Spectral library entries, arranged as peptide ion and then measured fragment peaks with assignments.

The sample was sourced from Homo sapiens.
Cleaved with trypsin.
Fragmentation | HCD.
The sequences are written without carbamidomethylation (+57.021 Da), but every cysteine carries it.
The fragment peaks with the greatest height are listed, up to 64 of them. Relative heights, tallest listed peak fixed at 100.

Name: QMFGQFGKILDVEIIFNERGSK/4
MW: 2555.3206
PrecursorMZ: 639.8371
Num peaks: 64
120.081 76 imm. F
129.102 23 y1-H2O+
167.081 36
184.108 18
186.087 8 int. GQ
186.123 10 int. GK
187.107 8
199.180 8
214.101 7
229.118 11 int. LD
232.111 14 a2+
242.095 9 b2-H2O+
260.106 7 b2+
333.155 18 int. FGQ
333.192 7 int. FGK
342.201 8 int. ILD
344.144 13 int. DVE
390.145 11 b3-NH3+
419.214 18 y7++
447.170 7 b4-NH3+
447.266 10 y4+
457.228 11 int. LDVE
475.755 23 y8++
510.258 8 b9-H2O++
532.298 24 y9++
570.313 7
574.243 15 b5-H2O+
575.231 11 b5-NH3+
576.309 9 y5+
596.818 19 y10++
624.313 8 b11-H2O++
624.817 11 b11-H2O++ isotope
631.335 6
635.334 52 p-H2O++++
635.584 90 p-NH3++++
635.834 73 p-NH3++++ isotope
646.352 20 y11++
655.697 16 y17+++
673.326 7 y6-NH3+
674.362 9
690.351 40 y6+
692.711 9
703.866 29 y12++
709.323 8
717.390 29 y19+++
721.308 10 b6-H2O+
722.299 13 b6-NH3+
738.370 19 b13-H2O++
760.407 33 y13++
766.413 30 y20+++
778.318 10
794.912 8 b14-H2O++
816.949 20 y14++
820.398 11 y7-NH3+
837.419 100 y7+
907.424 6
909.513 10 y16++
950.503 51 y8+
983.038 8 y17++
1020.496 13 b9-NH3+
1063.588 18 y9+
1087.576 7
1192.631 9 y10+
1234.643 9
Confidence in the match: very strong, 99%

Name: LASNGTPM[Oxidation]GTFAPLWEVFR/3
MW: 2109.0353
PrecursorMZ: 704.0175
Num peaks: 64
120.073 2
120.081 33 imm. F
130.065 2
157.133 10 a2+
159.091 3 imm. W
175.118 2 y1+
183.149 7 int. PL-CO
185.128 14 b2+
211.144 7 int. PL
245.094 2 int. PM[Oxidation]
272.160 2 b3+
322.188 2 y2+
360.177 3 y5-NH3++
403.163 2 int. GTPM[Oxidation]
421.253 7 y3+
441.712 2
450.714 2
451.707 2
455.705 3
456.703 2
464.712 15
473.761 53 y7++
509.283 13 y8++
522.240 3
524.244 3
526.263 10 b6-H2O+
527.252 8 b6-NH3+
529.244 2
538.246 20
544.272 6 b6+
547.255 3
549.322 2
550.298 18 y4+
573.770 2
574.267 3
583.273 3
603.260 2
621.263 3
678.197 2
679.190 2
694.905 2
705.893 6
736.378 33 y5+
748.060 2
748.180 3
774.884 4 y13-H2O++
775.385 9 y13-NH3++
783.893 9 y13++
784.391 13 y13++ isotope
784.758 3
845.375 3 b9+
849.463 10 y6+
928.418 15 b10-H2O+
929.406 10 b10-NH3+
946.514 100 y7+
990.457 2 y18-NH3++
1017.543 18 y8+
1093.493 3 b11+
1094.490 4
1129.509 2
1147.525 7 b12-NH3+
1164.603 14 y9+
1291.028 2
1375.679 3
Confidence in the match: very strong, 99%

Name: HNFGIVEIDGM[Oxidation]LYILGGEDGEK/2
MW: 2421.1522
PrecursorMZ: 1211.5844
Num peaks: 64
110.072 38 imm. H
129.103 9 y1-H2O+
147.113 8 y1+
175.120 14
207.089 7
235.083 18 b2-NH3+
252.109 85 b2+
257.161 9
258.144 28 y2-H2O+
262.119 8 int. NF
272.172 46
275.173 8
325.189 17
333.177 45 y3+
374.242 14
381.168 33 b3-H2O+
386.215 8
399.178 23 b3+
448.205 15 y4+
456.201 17 b4+
471.293 82
541.291 21 a5+
569.285 63 b5+
634.271 18 y6+
668.353 48 b6+
691.290 100 y7+
797.393 46 b7+
804.373 77 y8+
899.482 18
910.485 28 b8+
917.465 31 y9+
1006.527 9
1007.027 14
1014.517 15
1025.510 51 b9+
1080.534 33 y10+
1127.601 18
1171.079 13
1179.592 71 p-CH4SO++
1193.610 17 y11+
1194.585 7
1202.579 22 p-H2O++
1203.084 41 p-NH3++
1278.650 12 b12-CH4SO+
1288.649 25
1333.682 22
1342.663 8 b12+
1397.656 41 y13+
1441.710 8 b13-CH4SO+
1448.698 15 y14-CH4SO+
1505.730 15 b13+
1512.703 23 y14+
1580.729 12
1625.782 18 y15+
1667.882 7 b15-CH4SO+
1731.890 22 b15+
1754.808 26 y16+
1755.849 17
1789.887 18 y17-CH4SO+
1853.900 19 y17+
2025.009 13
2107.108 9
2108.062 8
2171.062 16 y20+
Confidence in the match: very strong, 99%